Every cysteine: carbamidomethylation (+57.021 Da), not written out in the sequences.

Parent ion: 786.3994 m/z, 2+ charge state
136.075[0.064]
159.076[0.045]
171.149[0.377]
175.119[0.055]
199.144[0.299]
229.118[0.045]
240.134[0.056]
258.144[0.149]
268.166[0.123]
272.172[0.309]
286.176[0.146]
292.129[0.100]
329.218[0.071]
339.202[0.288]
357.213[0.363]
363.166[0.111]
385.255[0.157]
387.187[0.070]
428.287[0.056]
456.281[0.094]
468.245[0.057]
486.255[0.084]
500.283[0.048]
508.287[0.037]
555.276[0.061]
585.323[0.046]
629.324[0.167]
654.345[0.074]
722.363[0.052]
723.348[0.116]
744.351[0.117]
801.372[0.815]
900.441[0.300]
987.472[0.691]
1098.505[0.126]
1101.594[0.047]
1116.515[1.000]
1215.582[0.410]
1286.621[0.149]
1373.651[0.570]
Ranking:
1) VVSAVESVGDEDIPR (confidence 99%)
Mods: none
Molecular formula: C66H110N18O26
Theoretical neutral mass: 1570.7839 Da
Error: +0.2 ppm
Bonds covered: 13 of 14
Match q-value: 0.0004
Protein: Nuclear pore complex protein Nup155b (NbNup155b, W6JM01)
Observed mass: 1570.784 Da
Fragment assignments:
136.075[0.064] (unassigned)
159.076[0.045] (internal SA)
171.149[0.377] (a2)
175.119[0.055] (y1)
199.144[0.299] (b2)
229.118[0.045] (internal VE)
240.134[0.056] (internal VSA-H2O)
258.144[0.149] (internal VSA)
268.166[0.123] (b3-H2O)
272.172[0.309] (y2)
286.176[0.146] (b3)
292.129[0.100] (unassigned)
329.218[0.071] (a4)
339.202[0.288] (b4-H2O)
357.213[0.363] (b4)
363.166[0.111] (unassigned)
385.255[0.157] (y3)
387.187[0.070] (internal SAVE)
428.287[0.056] (a5)
456.281[0.094] (b5)
468.245[0.057] (unassigned)
486.255[0.084] (unassigned)
500.283[0.048] (y4)
508.287[0.037] (unassigned)
555.276[0.061] (unassigned)
585.323[0.046] (b6)
629.324[0.167] (y5)
654.345[0.074] (b7-H2O)
722.363[0.052] (unassigned)
723.348[0.116] (unassigned)
744.351[0.117] (y6)
801.372[0.815] (y7)
900.441[0.300] (y8)
987.472[0.691] (y9)
1098.505[0.126] (y10-H2O)
1101.594[0.047] (unassigned)
1116.515[1.000] (y10)
1215.582[0.410] (y11)
1286.621[0.149] (y12)
1373.651[0.570] (y13)

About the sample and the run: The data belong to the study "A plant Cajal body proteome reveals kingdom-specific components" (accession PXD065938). Derived from Nicotiana benthamiana. Conditions of this sample: material: leaf nuclear fractions and isolated Cajal bodies; extract: fluorescence-activated sorted nuclei and particles, crosslink reversed; method: label-free, Orbitrap Exploris 480, top20 HCD; pooled peak list. The proteins were cleaved with trypsin. These are deconvoluted peaks, so an ion of higher charge, the precursor included, can appear at its 1+ m/z.